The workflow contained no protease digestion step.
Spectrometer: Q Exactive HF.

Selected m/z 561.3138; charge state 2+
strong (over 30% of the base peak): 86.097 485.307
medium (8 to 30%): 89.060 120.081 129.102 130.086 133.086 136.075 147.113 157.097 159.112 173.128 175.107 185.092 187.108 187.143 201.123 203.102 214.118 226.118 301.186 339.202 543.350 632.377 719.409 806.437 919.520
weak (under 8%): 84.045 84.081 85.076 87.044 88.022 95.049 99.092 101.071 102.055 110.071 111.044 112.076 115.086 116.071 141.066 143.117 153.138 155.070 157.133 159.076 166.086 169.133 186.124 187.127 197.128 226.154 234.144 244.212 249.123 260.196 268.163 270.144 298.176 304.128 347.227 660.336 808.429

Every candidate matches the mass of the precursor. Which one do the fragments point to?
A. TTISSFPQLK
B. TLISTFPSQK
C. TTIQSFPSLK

A - TTISSFPQLK. The b and y ions that match come to 8 for A, 1 for B and 6 for C.

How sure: very strong, 99%
Fragment assignments: 84.045 [imm(Q-NH3)]; 84.081 [imm(K-NH3)]; 86.097 [imm(L/I)]; 101.071 [imm(Q)]; 120.081 [imm(F)]; 129.102 [y1-H2O]; 130.086 [y1-NH3]; 147.113 [y1]; 173.128 [IS-CO internal]; 175.107 [a2]; 185.092 [b2-H2O]; 201.123 [IS internal]; 203.102 [b2]; 226.118 [PQ internal]; 260.196 [y2]; 298.176 [b3-H2O]; 339.202 [PQL internal]; 485.307 [y4]; 632.377 [y5]; 719.409 [y6]; 806.437 [y7]; 919.520 [y8]